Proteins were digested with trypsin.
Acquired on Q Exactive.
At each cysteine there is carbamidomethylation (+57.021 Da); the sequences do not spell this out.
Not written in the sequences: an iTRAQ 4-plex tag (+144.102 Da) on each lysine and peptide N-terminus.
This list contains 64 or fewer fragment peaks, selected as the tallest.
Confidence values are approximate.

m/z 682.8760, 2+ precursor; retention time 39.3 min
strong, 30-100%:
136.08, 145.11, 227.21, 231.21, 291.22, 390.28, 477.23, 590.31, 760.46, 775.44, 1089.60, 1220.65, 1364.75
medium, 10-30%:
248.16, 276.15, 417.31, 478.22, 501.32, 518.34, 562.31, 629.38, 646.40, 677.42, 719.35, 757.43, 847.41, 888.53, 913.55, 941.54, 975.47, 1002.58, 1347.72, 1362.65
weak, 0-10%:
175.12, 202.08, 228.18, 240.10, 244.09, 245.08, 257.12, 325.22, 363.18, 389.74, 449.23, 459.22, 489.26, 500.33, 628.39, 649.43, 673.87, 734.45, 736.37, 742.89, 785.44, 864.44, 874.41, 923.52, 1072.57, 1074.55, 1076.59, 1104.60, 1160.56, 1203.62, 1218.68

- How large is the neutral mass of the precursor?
  Applying (m/z − 1.00728) × 2 yields 1363.737 Da.

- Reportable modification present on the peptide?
  None to report.

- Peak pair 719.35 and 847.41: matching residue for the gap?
  The residue matching the gap of 128.06 is glutamine (Q), residue mass 128.06.

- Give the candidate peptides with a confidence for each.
  MSNIEQQVK
Certainty: 99%

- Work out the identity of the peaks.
  cleaved tag 145.11
internal-SN 202.08
a1 248.16
internal-QQ 257.12
b1 276.15
y1 291.22
b2 363.18
y2 390.28
a3 449.23
b3-H2O 459.22
b3 477.23
y3-H2O 500.33
y3-NH3 501.32
y3 518.34
a4 562.31
b4 590.31
y4-H2O 628.39
y4-NH3 629.38
y4 646.40
parent-H2O(2+) 673.87
b5 719.35
y5-H2O 757.43
y5 775.44
b6 847.41
y6 888.53
b7 975.47
y7 1002.58
y8-NH3 1072.57
y8 1089.60
parent 1364.75

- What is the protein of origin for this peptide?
  Acyl carrier protein (acpP, Q5F604), residues 1 to 9.